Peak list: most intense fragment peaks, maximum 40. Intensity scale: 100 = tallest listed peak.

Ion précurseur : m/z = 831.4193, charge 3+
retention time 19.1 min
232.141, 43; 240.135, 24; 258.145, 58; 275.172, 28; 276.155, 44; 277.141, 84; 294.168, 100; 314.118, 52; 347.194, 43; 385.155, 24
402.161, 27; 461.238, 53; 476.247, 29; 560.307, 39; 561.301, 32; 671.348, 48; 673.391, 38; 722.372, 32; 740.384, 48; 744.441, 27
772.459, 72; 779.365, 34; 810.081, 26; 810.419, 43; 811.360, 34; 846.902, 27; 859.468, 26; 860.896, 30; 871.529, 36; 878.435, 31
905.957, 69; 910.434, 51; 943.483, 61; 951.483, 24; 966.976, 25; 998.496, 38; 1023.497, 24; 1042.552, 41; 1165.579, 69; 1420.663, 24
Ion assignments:
* 258.145 = y(2)-H2O+
* 276.155 = y(2)+
* 277.141 = b(2)-NH3+
* 294.168 = b(2)+
* 347.194 = y(3)+
* 461.238 = y(4)+
* 476.247 = b(8)++
* 560.307 = y(5)+
* 673.391 = y(6)+
* 722.372 = b(6)-H2O+
* 740.384 = b(6)+
* 772.459 = y(7)+
* 810.081 = precursor-CH4SO+++
* 810.419 = precursor-CH4SO+++ 13C
* 811.360 = b(14)++
* 860.896 = b(15)++
* 871.529 = y(8)+
* 910.434 = b(16)++
* 951.483 = b(8)+
* 966.976 = b(17)++
* 1165.579 = b(10)+
* 1420.663 = b(13)-CH4SO+
Interpretation: HRPTFTPNVDM[Oxidation]GDHVVIVNAEK
Match confidence: high
Share of listed intensity explained: 60%; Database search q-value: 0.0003; From protein: Large ribosomal subunit protein uL13 (rplM, A0A0K2GC42); Precursor neutral mass: 2491.236 Da

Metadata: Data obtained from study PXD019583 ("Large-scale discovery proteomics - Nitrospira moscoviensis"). This one is from Nitrospira moscoviensis. The sample: strain: M-1; genome: NZ_CP011801.1; material: cells; medium: NOB mineral salts medium with nitrite; setting: membrane bioreactor, steady state; extract: membrane protein fraction (DDM solubilised). Proteolysis was carried out with trypsin. Measurements were performed with Q Exactive as the instrument.